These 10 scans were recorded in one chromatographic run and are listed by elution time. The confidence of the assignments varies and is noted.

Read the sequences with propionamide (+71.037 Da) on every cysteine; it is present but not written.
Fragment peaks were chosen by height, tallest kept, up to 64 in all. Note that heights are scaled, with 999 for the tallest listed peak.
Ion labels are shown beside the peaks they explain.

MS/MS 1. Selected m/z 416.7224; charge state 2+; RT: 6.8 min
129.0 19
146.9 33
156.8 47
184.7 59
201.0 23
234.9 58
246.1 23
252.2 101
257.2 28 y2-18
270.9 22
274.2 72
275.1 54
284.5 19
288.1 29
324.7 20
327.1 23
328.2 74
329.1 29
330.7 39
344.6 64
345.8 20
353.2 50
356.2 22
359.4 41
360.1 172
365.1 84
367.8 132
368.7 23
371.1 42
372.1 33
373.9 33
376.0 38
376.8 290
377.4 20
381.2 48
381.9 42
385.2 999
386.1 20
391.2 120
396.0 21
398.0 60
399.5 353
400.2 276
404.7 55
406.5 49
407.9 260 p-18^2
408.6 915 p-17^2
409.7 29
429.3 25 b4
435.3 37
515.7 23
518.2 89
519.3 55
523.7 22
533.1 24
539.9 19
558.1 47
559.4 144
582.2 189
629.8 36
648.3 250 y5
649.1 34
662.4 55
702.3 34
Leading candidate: ALEDEKK - 0.90
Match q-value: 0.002
Protein: Sulfate adenylyltransferase (sat, A0ABQ0EAQ0)
Protein positions: 22-28
Organism: Desulfovibrio falkowii
Measured neutral mass: 831.430 Da

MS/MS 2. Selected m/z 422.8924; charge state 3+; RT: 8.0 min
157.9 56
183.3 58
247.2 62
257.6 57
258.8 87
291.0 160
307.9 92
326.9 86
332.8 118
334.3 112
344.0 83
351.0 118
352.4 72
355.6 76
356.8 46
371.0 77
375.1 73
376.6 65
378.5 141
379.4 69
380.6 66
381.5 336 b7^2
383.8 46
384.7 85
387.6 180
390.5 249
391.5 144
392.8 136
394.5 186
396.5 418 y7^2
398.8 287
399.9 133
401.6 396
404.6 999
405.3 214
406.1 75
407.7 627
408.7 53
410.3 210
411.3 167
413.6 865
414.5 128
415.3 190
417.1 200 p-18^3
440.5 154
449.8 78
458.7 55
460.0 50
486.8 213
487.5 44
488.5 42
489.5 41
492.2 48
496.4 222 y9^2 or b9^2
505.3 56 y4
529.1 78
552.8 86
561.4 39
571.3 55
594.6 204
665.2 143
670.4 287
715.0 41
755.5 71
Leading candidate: M[Oxidation]KSLKGTQTEK - 0.65
Measured neutral mass: 1265.655 Da

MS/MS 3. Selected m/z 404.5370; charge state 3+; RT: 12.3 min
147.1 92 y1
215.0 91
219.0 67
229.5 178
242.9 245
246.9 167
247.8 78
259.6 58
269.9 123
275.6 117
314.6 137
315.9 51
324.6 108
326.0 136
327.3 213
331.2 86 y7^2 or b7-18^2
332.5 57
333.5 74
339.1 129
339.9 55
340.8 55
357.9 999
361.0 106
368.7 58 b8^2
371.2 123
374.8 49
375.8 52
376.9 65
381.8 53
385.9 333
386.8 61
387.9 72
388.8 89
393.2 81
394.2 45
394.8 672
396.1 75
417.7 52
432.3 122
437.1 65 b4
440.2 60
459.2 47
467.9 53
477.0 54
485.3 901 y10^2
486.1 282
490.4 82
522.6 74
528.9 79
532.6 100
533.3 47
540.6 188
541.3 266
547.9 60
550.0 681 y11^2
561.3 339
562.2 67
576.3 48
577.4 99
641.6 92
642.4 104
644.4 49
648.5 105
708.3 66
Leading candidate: LEGHNGAGDTLK - 0.98
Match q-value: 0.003
Protein: biotin carboxylase (Defa_22240, A0ABQ0EAZ8)
Protein positions: 452-463
Organism: Desulfovibrio falkowii
Measured neutral mass: 1210.589 Da

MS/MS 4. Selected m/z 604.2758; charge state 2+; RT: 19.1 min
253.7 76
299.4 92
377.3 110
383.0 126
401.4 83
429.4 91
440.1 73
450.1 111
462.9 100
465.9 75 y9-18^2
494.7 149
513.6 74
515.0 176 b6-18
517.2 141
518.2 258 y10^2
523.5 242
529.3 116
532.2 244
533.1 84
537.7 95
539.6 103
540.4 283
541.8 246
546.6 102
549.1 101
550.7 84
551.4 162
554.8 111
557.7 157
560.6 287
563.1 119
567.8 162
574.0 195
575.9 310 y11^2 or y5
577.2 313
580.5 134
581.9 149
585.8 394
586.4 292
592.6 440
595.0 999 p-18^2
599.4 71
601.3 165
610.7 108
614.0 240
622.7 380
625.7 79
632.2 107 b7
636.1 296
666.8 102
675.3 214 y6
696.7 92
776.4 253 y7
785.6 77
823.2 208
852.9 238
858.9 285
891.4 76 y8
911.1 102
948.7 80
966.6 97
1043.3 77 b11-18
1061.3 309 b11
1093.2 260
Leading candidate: GDSGDTVNISDK - 0.99
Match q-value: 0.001
Protein: FlxA-like protein (Defa_19040, A0ABQ0E9X6)
Protein positions: 34-45
Organism: Desulfovibrio falkowii
Measured neutral mass: 1206.537 Da

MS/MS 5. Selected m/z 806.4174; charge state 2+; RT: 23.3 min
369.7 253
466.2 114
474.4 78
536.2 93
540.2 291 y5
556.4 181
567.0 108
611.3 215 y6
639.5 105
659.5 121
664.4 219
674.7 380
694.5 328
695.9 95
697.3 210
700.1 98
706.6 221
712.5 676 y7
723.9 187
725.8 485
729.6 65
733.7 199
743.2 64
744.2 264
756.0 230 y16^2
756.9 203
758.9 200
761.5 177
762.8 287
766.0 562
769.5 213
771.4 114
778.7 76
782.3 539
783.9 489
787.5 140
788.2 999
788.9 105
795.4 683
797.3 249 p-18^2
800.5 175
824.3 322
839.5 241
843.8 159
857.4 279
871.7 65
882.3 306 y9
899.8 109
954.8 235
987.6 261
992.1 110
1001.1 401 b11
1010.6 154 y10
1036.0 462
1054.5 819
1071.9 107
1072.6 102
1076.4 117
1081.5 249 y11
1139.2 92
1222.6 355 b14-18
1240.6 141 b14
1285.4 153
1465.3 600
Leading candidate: TVSGEGAQAVTAPAPQK - 0.99
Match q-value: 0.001
Protein: Bacterial OB-fold domain-containing protein (Defa_18070, A0ABQ0E936)
Protein positions: 23-39
Organism: Desulfovibrio falkowii
Measured neutral mass: 1610.820 Da

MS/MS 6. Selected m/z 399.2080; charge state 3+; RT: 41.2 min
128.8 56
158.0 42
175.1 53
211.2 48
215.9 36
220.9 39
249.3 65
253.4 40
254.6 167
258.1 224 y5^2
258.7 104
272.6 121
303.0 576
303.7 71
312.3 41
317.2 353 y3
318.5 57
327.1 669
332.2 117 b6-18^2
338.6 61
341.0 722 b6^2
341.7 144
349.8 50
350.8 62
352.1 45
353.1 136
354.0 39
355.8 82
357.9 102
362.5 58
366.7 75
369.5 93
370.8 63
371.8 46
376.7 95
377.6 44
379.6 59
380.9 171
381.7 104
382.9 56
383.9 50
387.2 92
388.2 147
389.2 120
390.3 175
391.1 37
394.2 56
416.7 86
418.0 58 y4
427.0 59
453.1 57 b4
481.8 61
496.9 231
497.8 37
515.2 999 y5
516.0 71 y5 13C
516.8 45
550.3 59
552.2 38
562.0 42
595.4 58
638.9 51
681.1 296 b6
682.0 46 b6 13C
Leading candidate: SVHEPMPTGLK - 0.85
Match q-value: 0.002
Protein: ATP synthase subunit alpha (atpA, A0ABQ0ECV4)
Protein positions: 141-151
Organism: Desulfovibrio falkowii
Measured neutral mass: 1194.602 Da

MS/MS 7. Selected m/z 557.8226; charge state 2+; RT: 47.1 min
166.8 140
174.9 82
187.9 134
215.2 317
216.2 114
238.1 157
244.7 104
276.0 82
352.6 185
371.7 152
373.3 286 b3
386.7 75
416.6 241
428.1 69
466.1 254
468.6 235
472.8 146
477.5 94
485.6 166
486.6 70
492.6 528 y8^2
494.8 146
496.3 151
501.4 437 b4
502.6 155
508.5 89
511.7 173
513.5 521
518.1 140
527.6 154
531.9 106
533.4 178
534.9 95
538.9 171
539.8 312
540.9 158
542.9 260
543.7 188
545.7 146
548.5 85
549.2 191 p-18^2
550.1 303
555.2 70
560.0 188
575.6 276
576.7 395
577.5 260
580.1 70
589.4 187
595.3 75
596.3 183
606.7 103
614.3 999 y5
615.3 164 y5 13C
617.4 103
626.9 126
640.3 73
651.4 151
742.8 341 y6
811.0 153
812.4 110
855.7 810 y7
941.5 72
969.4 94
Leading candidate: MKLKPLNDR - 0.95
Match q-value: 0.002
Protein: Co-chaperonin GroES (groES, A0ABQ0E6B4)
Protein positions: 1-9
Organism: Desulfovibrio falkowii
Measured neutral mass: 1113.631 Da

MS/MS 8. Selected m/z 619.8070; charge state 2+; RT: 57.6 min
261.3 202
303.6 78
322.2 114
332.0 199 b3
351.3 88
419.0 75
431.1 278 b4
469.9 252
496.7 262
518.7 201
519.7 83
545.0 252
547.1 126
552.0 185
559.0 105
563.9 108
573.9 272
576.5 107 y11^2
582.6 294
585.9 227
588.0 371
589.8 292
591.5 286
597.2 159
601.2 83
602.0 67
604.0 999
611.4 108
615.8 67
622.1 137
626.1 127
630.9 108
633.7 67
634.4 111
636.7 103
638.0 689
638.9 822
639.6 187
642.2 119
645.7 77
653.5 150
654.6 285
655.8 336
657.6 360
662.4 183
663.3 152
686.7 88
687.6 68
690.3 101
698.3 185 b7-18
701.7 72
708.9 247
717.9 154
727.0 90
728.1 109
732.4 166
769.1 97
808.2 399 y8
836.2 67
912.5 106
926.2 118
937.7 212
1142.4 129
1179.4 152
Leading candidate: SPM[Oxidation]VVDAATFGK - 0.85
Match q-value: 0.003
Protein: Hydrogenase iron-sulfur subunit (Defa_00590, A0ABQ0E4F5)
Protein positions: 273-284
Organism: Desulfovibrio falkowii
Measured neutral mass: 1237.599 Da

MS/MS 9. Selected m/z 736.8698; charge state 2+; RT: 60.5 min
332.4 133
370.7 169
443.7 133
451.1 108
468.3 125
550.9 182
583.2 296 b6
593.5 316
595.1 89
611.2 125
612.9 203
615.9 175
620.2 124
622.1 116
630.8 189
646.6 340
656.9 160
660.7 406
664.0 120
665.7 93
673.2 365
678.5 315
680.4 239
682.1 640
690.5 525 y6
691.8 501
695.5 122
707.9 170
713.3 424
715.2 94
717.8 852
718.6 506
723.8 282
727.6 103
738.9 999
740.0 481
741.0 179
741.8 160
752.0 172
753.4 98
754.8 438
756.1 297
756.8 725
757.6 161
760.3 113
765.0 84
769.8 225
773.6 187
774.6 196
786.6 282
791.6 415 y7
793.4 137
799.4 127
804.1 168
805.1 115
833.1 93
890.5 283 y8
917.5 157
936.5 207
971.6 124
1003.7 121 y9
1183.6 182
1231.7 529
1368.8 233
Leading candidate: DAAVILVTDGDNNR - 0.90
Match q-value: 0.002
Protein: OmpA family protein (Defa_02150, A0ABQ0E4T6)
Protein positions: 136-149
Organism: Desulfovibrio falkowii
Measured neutral mass: 1471.725 Da

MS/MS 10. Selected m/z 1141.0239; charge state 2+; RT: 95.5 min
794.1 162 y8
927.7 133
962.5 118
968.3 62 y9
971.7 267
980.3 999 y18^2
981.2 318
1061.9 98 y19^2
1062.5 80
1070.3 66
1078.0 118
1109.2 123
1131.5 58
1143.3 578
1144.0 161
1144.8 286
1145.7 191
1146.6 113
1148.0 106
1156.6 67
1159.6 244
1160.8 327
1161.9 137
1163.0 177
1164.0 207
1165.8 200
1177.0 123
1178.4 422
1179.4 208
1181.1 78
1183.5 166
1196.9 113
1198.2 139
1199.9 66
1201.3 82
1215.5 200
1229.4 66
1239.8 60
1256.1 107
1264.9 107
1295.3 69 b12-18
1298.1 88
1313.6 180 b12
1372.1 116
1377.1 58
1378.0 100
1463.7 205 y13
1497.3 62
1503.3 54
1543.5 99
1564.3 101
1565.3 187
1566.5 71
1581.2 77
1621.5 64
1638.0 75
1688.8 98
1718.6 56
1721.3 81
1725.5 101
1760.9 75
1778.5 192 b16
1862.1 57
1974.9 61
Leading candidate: SAYPGQITSNM[Oxidation]FCAGYLEGGK - 0.90
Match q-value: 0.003
Protein: Serine protease 1 (PRSS1, P00760)
Protein positions: 173-193
Organism: Bos taurus
Measured neutral mass: 2280.033 Da

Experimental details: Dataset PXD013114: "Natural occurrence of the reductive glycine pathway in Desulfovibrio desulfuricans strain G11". Origin (species): Desulfovibrio falkowii. Cell pellets sonicated; 10 µg protein on C18 Empore stage-tip, DTT reduction, alkylation, on-tip trypsin digestion; nanoLC (Magic C18AQ) with LTQ-Orbitrap XL, label-free. Conditions of this sample: strain: G11 (DSM 7057); material: cells; medium: heterotrophic (acetate/H2/CO2/sulphate); time: late exponential phase. Proteins were cut into peptides with trypsin. MS/MS fragmentation: CID. Fragment m/z values are accurate only to about 0.5.